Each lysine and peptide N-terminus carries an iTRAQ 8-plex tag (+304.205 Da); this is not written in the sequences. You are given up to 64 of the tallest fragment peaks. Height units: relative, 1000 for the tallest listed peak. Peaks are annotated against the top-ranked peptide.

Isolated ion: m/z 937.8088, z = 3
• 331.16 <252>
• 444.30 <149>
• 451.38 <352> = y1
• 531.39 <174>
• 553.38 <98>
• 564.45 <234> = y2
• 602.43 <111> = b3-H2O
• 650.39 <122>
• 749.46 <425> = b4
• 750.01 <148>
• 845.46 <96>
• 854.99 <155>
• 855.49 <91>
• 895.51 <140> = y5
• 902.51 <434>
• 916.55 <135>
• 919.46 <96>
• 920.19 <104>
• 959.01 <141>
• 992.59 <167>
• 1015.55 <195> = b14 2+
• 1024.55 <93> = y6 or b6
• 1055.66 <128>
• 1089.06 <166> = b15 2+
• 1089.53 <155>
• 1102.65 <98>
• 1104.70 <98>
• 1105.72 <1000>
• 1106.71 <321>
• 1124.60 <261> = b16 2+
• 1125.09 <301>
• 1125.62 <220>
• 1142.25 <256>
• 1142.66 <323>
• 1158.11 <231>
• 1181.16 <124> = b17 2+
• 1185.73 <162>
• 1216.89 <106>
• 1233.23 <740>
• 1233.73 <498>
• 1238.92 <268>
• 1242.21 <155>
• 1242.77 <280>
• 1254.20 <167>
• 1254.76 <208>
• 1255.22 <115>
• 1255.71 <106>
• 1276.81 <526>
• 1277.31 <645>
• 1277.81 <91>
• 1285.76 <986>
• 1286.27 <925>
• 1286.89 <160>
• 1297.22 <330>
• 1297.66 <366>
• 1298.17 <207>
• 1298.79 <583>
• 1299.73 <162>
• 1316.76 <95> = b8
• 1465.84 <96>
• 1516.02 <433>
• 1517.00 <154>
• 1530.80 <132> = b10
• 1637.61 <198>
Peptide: SDLEM[+15.9949]QYETLQEELM[+15.9949]ALK
Assignment confidence: very likely
Other candidates: none found
Modifications: oxidation on M5 and oxidation on M15
Elemental formula: C107[13C]14H199N27[15N]2O42S2
Calculated monoisotopic mass: 2810.4179 Da
Share of listed intensity explained: 14%
Bond coverage: 8 of 17
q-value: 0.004

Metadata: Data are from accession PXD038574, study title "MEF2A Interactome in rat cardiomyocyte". The sample was sourced from Rattus norvegicus. Sample conditions: strain: Sprague Dawley; material: primary neonatal cardiomyocytes; treatment: anti-Flag immunoprecipitation; medium: DMEM/F12 with 10% fetal bovine serum; mixed conditions: 3 Flag-MEF2A transfected and 3 non-transfected control IPs. Proteolysis: trypsin. The instrument in this experiment was Orbitrap Fusion; ions were fragmented by CID. The fragment scans are low resolution (about ±0.5 m/z).